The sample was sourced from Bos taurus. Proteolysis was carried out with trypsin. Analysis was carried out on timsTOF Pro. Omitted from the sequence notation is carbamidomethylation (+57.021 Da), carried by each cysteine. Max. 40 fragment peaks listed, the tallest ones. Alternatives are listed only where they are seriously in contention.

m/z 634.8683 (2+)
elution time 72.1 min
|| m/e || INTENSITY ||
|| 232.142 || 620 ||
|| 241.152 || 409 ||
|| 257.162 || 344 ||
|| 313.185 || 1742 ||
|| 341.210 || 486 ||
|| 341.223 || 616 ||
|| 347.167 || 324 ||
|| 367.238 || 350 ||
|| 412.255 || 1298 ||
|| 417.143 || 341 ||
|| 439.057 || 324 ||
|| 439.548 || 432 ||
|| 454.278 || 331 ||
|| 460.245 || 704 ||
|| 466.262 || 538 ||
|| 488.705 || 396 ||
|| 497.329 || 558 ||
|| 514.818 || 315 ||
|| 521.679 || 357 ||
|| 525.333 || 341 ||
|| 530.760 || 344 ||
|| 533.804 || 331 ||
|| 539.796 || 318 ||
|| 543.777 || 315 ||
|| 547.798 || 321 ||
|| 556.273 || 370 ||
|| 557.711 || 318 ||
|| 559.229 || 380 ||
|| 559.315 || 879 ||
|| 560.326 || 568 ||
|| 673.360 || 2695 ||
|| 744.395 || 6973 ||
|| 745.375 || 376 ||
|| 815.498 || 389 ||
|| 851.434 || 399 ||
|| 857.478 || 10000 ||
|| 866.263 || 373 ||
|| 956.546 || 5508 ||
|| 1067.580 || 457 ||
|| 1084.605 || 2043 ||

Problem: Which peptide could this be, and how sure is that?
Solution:
1. ALQVLANVLDGR | 99%

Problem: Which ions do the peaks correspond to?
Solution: 857.478 = y8, 744.395 = y7, 956.546 = y9, 673.360 = y6, 1084.605 = y10, 313.185 = b3, 412.255 = b4, 559.315 = y5, 460.245 = y4, 232.142 = y2, 1067.580 = y10-17, 525.333 = b5, 533.804 = y10-18^2, 347.167 = y3

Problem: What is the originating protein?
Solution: Retinoic acid receptor responder (Tazarotene induced) 1 (RARRES1, Q0P5D6), residues 78 to 89.

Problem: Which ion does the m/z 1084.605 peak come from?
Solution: Identity of m/z 1084.605: y10 - the last 10 residues (QVLANVLDGR), charge 1+.

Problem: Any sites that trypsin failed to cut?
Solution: There are none.

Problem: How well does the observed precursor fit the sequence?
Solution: The calculated value is m/z 634.8697, and the resulting error is -2.2 ppm.